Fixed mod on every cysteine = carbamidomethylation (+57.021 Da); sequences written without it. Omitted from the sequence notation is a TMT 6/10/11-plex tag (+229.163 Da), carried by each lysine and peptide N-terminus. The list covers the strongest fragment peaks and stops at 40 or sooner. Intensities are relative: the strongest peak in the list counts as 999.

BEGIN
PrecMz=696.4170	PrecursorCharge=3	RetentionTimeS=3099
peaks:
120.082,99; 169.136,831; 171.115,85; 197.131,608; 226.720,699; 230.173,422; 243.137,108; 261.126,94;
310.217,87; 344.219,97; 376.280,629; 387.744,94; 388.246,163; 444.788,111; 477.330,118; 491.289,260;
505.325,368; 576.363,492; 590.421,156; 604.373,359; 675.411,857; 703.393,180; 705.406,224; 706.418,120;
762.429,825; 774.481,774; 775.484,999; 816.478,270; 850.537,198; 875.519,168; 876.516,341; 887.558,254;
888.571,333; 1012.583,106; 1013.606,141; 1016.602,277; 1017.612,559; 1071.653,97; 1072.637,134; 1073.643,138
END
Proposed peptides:
  NFIAVLEPVIGEAEK, probability 99%
Modifications: only the fixed ones | Formula: C91[13C]8H161N19[15N]2O27 | Mass error: +10.1 ppm | Taxon: Arabidopsis thaliana
Matched peaks:
120.082: imm(F)
169.136: internal PV-CO
171.115: internal AV
197.131: internal PV
230.173: whole tag
243.137: internal LE
310.217: internal PVI
344.219: b1
376.280: y1
491.289: b2
505.325: y2
576.363: y3
604.373: b3
675.411: b4
705.406: y4
706.418: y4 iso1
762.429: y5
774.481: b5
875.519: y6
887.558: b6
1016.602: b7

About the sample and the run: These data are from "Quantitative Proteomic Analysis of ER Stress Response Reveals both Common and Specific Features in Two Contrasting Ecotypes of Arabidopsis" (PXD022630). The origin of the sample is Arabidopsis thaliana. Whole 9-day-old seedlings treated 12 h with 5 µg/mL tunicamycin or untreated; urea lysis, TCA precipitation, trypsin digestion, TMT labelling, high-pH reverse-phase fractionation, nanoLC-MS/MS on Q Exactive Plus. Sample details: material: whole seedlings. For digestion, trypsin was used. Note that fragmentation was by HCD.